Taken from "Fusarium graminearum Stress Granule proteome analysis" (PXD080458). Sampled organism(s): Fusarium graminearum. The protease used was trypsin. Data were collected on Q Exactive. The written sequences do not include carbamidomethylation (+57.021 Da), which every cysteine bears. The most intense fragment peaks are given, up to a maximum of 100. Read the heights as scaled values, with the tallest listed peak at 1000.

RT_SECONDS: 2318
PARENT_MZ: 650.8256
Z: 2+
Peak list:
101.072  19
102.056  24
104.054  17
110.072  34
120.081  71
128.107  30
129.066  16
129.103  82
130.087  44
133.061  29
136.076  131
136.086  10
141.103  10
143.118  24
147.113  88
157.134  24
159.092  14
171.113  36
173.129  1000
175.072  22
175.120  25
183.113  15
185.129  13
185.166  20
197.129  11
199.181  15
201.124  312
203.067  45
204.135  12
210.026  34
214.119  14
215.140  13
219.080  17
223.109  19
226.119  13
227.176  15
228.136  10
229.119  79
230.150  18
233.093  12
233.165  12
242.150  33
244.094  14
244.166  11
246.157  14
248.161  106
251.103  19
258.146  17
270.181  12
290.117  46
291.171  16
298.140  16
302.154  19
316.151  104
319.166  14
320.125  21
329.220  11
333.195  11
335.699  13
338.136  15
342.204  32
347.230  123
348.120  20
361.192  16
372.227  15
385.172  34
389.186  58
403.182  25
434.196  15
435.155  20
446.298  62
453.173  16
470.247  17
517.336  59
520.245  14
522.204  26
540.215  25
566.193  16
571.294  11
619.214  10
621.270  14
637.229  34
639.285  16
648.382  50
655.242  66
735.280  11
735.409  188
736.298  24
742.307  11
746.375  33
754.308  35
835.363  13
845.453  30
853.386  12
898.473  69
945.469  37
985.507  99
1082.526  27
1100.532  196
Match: SLDSYSMAVVTK
Est. probability: 99%
Modified residues: none | Chemical formula: C56H93N13O20S | Precursor error: -1.1 ppm | Share of listed intensity explained: 73% | Bond coverage: 10 of 11 | Taxon: Gibberella zeae | Precursor neutral mass: 1299.637 Da | Residues the ladder does not order: S1-L2
Explained peaks: 173.129 a2+, 201.124 b2+, 1100.532 y10+, 735.409 y7+, 136.076 imm Y, 347.230 y3+, 248.161 y2+, 316.151 b3+, 985.507 y9+, 147.113 y1+, 129.103 y1-H2O+, 229.119 LD internal, 898.473 y8+, 446.298 y4+, 517.336 y5+, 389.186 SMAV internal, 648.382 y6+, 290.117 SMA internal, 203.067 DS internal, 130.087 y1-NH3+, 171.113 AV internal, 385.172 b4-H2O+, 1082.526 y10-H2O+, 403.182 b4+, 143.118 AV-CO internal, 175.072 DS-CO internal, 320.125 SYS-H2O internal, 251.103 SY internal, 302.154 MAV internal, 223.109 SY-CO internal, 230.150 y2-H2O+, 219.080 SM internal, 104.054 imm M, 298.140 b3-H2O+, 183.113 b2-H2O+, 338.136 SYS internal, 233.093 SY-H2O internal, 270.181 AVV internal, 329.220 y3-H2O+